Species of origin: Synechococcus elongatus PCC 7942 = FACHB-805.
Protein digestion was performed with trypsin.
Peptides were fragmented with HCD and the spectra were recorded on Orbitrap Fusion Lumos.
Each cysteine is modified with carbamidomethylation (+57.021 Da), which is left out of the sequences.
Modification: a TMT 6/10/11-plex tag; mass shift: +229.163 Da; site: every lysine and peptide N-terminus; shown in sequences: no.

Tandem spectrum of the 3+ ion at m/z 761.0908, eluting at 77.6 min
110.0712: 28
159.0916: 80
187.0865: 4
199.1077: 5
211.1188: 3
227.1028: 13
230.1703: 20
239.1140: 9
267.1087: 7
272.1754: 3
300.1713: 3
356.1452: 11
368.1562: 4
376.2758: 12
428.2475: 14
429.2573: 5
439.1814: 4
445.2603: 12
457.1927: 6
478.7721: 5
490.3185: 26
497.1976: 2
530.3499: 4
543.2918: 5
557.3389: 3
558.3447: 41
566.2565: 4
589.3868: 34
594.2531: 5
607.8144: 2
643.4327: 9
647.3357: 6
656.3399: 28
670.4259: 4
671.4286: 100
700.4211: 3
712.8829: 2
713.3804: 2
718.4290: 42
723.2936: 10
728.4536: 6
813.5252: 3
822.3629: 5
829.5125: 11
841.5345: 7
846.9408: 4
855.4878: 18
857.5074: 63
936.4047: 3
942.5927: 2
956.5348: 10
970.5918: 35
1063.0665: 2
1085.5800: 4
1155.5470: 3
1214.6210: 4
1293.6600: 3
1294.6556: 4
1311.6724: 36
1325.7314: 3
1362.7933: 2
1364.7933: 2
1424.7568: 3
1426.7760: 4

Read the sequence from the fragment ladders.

A neutral mass of 2280.251 Da follows from the precursor at m/z 761.0908 with charge 3+.

Reading the y ions from the C-terminus, with water plus a proton (19.018) as the start:
y1 376.2758: +357.2580 = K(+229.16)
y2 490.3185: +114.0427 = N
y3 589.3868: +99.0683 = V
y4 718.4290: +129.0422 = E
y5 855.4878: +137.0588 = H
y6 956.5348: +101.0470 = T
y7 1085.5800: +129.0452 = E
y8 1214.6210: +129.0410 = E
y9 1311.6724: +97.0514 = P
y10 1424.7568: +113.0844 = L/I
Subtracting the last y ion from MH+: 856.50 = residues left unassigned

The b series is read from the N-terminus and starts from a proton (1.007):
b? 445.2603: +444.2530 = tentatively N + T, or Q + S, after taking off the terminal +229.16, order unknown
b? 558.3447: +113.0844 = L/I
b? 671.4286: +113.0839 = L/I
b? 857.5074: +186.0788 = W
b? 970.5918: +113.0844 = L/I
b? 1325.7314: +355.1396 = residues left unassigned
b? 1426.7760: +101.0446 = T

Putting the steps together: (444.2530 Da)LLWLPEETHEVNK. This is not a full sequence. Read L as L or I.

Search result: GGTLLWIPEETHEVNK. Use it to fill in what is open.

444.2530: (tmt)-GGT, 444.254 by calculation
The peptide's calculated mass is 2280.252 Da.

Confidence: 99%
Marked peaks: 110.0712 immonium H; 159.0916 immonium W; 199.1077 internal PE-CO; 211.1188 internal TH-CO; 227.1028 internal PE; 230.1703 cleaved tag; 239.1140 internal TH; 267.1087 internal HE; 272.1754 internal LW-CO; 300.1713 internal LW; 356.1452 internal PEE; 368.1562 internal ETH; 376.2758 y1; 428.2475 y5++; 445.2603 b3; 457.1927 internal PEET; 478.7721 y6++; 490.3185 y2; 497.1976 internal EETH; 530.3499 a4; 543.2918 y7++; 558.3447 b4; 589.3868 y3; 594.2531 internal PEETH; 607.8144 y8++; 643.4327 a5; 647.3357 y9-H2O++; 656.3399 y9++; 671.4286 b5; 700.4211 y4-H2O; 712.8829 y10++; 713.3804 y10++ isotope; 718.4290 y4; 723.2936 internal PEETHE; 829.5125 a6; 846.9408 b13++; 855.4878 y5; 857.5074 b6; 942.5927 a7; 956.5348 y6; 970.5918 b7; 1085.5800 y7; 1214.6210 y8; 1293.6600 y9-H2O; 1294.6556 y9-NH3; 1311.6724 y9; 1325.7314 b10; 1424.7568 y10; 1426.7760 b11